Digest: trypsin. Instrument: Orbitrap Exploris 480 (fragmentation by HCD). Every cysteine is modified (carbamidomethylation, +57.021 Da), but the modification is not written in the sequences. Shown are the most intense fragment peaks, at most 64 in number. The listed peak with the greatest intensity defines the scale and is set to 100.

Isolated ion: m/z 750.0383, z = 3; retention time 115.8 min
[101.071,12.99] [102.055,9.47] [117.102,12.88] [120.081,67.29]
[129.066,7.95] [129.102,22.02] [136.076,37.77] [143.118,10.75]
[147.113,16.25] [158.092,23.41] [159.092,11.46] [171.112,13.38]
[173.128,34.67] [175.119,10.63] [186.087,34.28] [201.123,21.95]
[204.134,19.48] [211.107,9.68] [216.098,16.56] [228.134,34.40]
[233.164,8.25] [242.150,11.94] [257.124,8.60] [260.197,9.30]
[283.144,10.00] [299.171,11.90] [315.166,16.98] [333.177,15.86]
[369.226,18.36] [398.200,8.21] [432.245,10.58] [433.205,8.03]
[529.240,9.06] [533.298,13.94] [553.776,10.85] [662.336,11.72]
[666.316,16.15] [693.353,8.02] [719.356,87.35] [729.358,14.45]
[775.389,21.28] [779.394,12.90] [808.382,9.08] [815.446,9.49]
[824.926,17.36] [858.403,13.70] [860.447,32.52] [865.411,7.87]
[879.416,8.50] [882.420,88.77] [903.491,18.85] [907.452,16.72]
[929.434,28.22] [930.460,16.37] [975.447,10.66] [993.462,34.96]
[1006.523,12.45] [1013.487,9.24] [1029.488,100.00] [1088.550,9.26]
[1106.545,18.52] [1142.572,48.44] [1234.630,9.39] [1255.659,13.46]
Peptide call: VQSTSFSAGQLLFYGETVEGK 0.50 or VQSTSFSAGQILFYGETVEGK 0.50
I/L variants: identical fragment masses.
Precursor neutral mass: 2247.093 Da
Ions assigned, taking the likeliest candidate: 147.113 = y1; 204.134 = y2; 333.177 = y3; 432.245 = y4; 533.298 = y5; 662.336 = y6; 719.356 = y7; 882.420 = y8; 1029.488 = y9; 1142.572 = y10; 1255.659 = y11; 228.134 = b2; 315.166 = b3; 808.382 = b8; 865.411 = b9; 993.462 = b10; 1106.545 = b11; 129.102 = y1-H2O; 433.205 = y8-NH3++; 211.107 = b2-NH3; 398.200 = b4-H2O; 975.447 = b10-H2O; 129.066 = int(AG); 158.092 = int(GQ-CO); 186.087 = int(GQ); 216.098 = int(QS); 242.150 = int(QL); 257.124 = int(AGQ); 299.171 = int(GQL); 101.071 = imm Q; 102.055 = imm E; 120.081 = imm F; 136.076 = imm Y
Further peaks fit a co-eluting peptide: SLTNLAVDSLDLVQLHCPPR, 3+, precursor 750.06. Ions: 175.119 = y1; 201.123 = b2; 369.226 = y3; 666.316 = y5; 779.394 = y6; 907.452 = y7; 1006.523 = y8; 1234.630 = y10